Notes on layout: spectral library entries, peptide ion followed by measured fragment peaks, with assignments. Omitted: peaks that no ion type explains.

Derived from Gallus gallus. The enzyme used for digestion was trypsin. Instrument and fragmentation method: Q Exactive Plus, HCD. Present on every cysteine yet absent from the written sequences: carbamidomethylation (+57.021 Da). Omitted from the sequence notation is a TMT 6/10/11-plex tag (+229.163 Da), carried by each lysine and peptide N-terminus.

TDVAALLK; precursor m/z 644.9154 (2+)
- 230.170 0.86 <whole tag>
- 303.223 0.10 <a1>
- 331.217 0.19 <b1>
- 376.275 0.63 <y1>
- 446.245 1.00 <b2>
- 489.360 0.40 <y2>
- 517.318 0.08 <a3>
- 545.311 0.35 <b3>
- 598.337 0.05 <b4-H2O>
- 602.441 0.27 <y3>
- 616.347 0.36 <b4>
- 635.909 0.17 <precursor-H2O++>
- 673.487 0.24 <y4>
- 687.386 0.51 <b5>
- 744.516 0.35 <y5>
- 800.470 0.55 <b6>
- 843.587 0.32 <y6>
- 913.562 0.25 <b7>
- 958.606 0.14 <y7>
ID confidence: 99%

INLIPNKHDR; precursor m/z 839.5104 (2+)
- 175.119 0.68 <y1>
- 230.170 0.82 <whole tag>
- 315.259 0.33 <a1>
- 343.253 0.39 <b1>
- 427.204 0.07 <y3>
- 457.296 0.38 <b2>
- 498.282 0.07 <y6++>
- 542.384 0.26 <a3>
- 570.380 0.70 <b3>
- 655.469 0.12 <a4>
- 668.386 0.06 <y9++>
- 683.464 0.62 <b4>
- 752.453 0.41 <b9++>
- 821.444 0.26 <int. PNKHD>
- 830.504 0.33 <precursor-H2O++>
- 830.997 1.00 <precursor-NH3++>
- 978.532 0.23 <y6-NH3>
- 995.555 0.95 <y6>
- 1108.637 0.21 <y7>
- 1221.723 0.14 <y8>
- 1318.741 0.07 <y9-NH3>
- 1335.767 0.45 <y9>
ID confidence: 99%

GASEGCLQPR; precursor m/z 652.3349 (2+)
- 101.071 0.18 <Imm-Q>
- 112.087 0.12 <Imm-R-NH3>
- 133.043 0.17 <Imm-C(cam)>
- 158.092 0.13 <y1-NH3>
- 175.119 0.24 <y1>
- 230.170 0.61 <whole tag>
- 255.145 0.82 <y2-NH3>
- 259.196 0.11 <a1>
- 272.171 0.48 <y2>
- 287.191 0.19 <b1>
- 330.235 0.18 <a2>
- 358.228 0.18 <b2>
- 445.261 0.16 <b3>
- 574.303 0.34 <b4>
- 631.324 0.44 <b5>
- 643.325 0.10 <precursor-H2O++>
- 730.366 0.53 <y6>
- 791.354 1.00 <b6>
- 904.439 0.55 <b7>
- 946.432 0.39 <y8>
- 1032.492 0.69 <b8>
ID confidence: 99%